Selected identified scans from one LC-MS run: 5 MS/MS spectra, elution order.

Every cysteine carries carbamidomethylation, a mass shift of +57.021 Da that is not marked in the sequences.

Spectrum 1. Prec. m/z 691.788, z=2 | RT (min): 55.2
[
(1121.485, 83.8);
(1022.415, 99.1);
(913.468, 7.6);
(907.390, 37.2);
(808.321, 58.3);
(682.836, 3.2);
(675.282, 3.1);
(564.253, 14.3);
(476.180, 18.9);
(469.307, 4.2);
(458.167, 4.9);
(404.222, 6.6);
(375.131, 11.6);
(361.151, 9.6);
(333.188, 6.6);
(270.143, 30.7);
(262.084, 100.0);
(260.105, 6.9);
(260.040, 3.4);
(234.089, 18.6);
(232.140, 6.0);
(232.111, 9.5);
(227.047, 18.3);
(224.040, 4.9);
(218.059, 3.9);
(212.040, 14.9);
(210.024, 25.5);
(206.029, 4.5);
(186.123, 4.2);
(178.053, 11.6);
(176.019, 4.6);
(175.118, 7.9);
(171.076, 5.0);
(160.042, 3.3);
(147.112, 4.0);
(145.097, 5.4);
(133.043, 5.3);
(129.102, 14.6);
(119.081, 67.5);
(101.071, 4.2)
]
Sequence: TCVDVDECATGR (confidence 99%)
Formula: C52H87N17O23S2
From protein: Nephronectin (NPNT, Q6UXI9)
Location: 166-177
Matched peaks: immonium C(cam) 133.043, y1+ 175.118, CV-CO internal 232.111, y2+ 232.140, a2+ 234.089, CV internal 260.105, b2+ 262.084, y3+ 333.188, b3+ 361.151, CVD internal 375.131, y4+ 404.222, b4-H2O+ 458.167, b4+ 476.180, y5+ 564.253, y6-H2O+ 675.282, y7+ 808.321, y8+ 907.390, y9+ 1022.415, y10+ 1121.485

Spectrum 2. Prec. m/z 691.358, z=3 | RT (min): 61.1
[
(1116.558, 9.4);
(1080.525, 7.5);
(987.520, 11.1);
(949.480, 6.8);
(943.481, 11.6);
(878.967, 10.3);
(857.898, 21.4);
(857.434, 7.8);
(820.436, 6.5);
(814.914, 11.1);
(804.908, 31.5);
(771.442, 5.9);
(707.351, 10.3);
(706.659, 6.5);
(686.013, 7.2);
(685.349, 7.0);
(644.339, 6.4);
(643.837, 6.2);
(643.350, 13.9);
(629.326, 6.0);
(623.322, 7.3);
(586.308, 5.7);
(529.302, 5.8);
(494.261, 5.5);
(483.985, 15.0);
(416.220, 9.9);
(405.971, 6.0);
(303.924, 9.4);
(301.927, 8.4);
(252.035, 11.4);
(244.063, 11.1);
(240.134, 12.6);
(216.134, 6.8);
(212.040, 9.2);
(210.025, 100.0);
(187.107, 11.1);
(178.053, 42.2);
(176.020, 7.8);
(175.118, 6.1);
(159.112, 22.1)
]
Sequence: SVEKENVAVESEKNLGPSR (confidence 99%)
Formula: C86H146N26O33
From protein: Coiled-coil domain-containing protein 9 (CCDC9, Q9Y3X0)
Location: 60-78
Matched peaks: a2+ 159.112, y1+ 175.118, b2+ 187.107, y4+ 416.220, y9++ 494.261, y5+ 529.302, y16+++ 586.308, y17+++ 629.326, y6+ 643.350, y12++ 643.837, y12++ isotope 644.339, p-H2O+++ 685.349, y7+ 771.442, y15++ 814.914, b8+ 857.434, y16++ 878.967, y17++ 943.481, b18++ 949.480, y9+ 987.520, y10+ 1116.558

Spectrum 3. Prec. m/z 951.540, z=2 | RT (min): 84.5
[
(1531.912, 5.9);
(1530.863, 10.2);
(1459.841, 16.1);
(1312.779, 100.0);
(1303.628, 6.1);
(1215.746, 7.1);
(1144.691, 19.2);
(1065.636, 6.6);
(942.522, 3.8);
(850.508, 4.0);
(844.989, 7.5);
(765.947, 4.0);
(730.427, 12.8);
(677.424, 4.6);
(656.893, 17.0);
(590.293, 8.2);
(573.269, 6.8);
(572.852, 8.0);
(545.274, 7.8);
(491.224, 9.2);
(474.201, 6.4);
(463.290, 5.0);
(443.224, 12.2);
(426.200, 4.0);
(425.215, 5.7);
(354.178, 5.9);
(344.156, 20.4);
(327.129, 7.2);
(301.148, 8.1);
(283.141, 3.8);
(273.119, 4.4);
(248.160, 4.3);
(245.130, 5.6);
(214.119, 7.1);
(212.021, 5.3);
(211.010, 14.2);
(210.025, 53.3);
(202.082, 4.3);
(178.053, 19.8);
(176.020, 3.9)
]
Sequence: VNSAAFPAPIEKTISKTK (confidence 99%)
Formula: C86H144N22O26
Matched peaks: NS internal 202.082, b2+ 214.119, FP internal 245.130, y2+ 248.160, NSA internal 273.119, b3-H2O+ 283.141, b3+ 301.148, NSAA internal 344.156, b4-H2O+ 354.178, b5-H2O+ 425.215, b5-NH3+ 426.200, b5+ 443.224, y4+ 463.290, y10++ 572.852, b6-NH3+ 573.269, b6+ 590.293, y12++ 656.893, y6+ 677.424, y13++ 730.427, y14++ 765.947, y16++ 844.989, p-H2O++ 942.522, y10+ 1144.691, y11+ 1215.746, y12+ 1312.779, y13+ 1459.841, y14+ 1530.863

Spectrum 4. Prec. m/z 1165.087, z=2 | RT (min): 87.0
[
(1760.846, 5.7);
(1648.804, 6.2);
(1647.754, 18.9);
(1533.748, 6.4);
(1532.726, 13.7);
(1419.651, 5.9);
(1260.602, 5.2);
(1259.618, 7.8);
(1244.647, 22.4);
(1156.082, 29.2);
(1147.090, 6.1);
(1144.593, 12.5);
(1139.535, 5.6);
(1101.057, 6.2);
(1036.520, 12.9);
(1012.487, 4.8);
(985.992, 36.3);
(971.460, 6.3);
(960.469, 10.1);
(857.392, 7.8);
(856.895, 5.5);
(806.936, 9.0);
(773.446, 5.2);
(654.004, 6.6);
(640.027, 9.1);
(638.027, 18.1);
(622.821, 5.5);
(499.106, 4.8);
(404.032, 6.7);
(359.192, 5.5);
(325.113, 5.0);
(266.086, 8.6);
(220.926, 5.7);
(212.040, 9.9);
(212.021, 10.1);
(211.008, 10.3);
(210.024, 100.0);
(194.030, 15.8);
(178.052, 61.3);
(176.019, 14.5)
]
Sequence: EKTPLIDLCDGQADQAAKVEK (confidence 90%)
Formula: C98H165N27O36S
From protein: Constitutive coactivator of PPAR-gamma-like protein 1 (FAM120A, Q9NZB2)
Location: 817-837
Matched peaks: b3+ 359.192, y7+ 773.446, y18++ 985.992, y19++ 1036.520, y11+ 1144.593, p-H2O++ 1156.082, y12+ 1259.618, y13+ 1419.651, y14+ 1532.726, y15+ 1647.754, y16+ 1760.846

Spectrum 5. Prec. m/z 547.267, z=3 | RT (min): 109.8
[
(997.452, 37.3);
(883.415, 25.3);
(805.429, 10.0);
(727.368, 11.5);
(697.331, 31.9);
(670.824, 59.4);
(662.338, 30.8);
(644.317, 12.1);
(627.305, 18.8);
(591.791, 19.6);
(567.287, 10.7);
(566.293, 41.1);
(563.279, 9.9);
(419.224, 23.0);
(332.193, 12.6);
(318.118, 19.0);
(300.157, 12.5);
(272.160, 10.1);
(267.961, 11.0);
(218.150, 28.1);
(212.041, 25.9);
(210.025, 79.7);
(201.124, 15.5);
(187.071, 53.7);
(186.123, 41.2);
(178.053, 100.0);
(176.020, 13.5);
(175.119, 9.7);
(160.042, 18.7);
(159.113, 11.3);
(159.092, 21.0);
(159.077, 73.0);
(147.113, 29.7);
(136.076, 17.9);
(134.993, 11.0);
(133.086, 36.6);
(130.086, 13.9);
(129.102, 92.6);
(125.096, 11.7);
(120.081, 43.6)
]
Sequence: DAISAGKNWMFSNAK (confidence 99%)
Formula: C72H110N20O22S
Matched peaks: immonium F 120.081, y1-H2O+ 129.102, y1-NH3+ 130.086, y1+ 147.113, a2+ 159.077, immonium W 159.092, GK internal 186.123, b2+ 187.071, y2-NH3+ 201.124, y2+ 218.150, a3+ 272.160, b3+ 300.157, y3+ 332.193, y4+ 419.224, y9++ 563.279, y5+ 566.293, y10++ 591.791, y11++ 627.305, y12++ 670.824, y6+ 697.331, y13++ 727.368, y7+ 883.415, y8+ 997.452

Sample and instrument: Species in the dataset: Homo sapiens and Mus musculus. Enzyme: trypsin. The spectra were recorded on Q Exactive.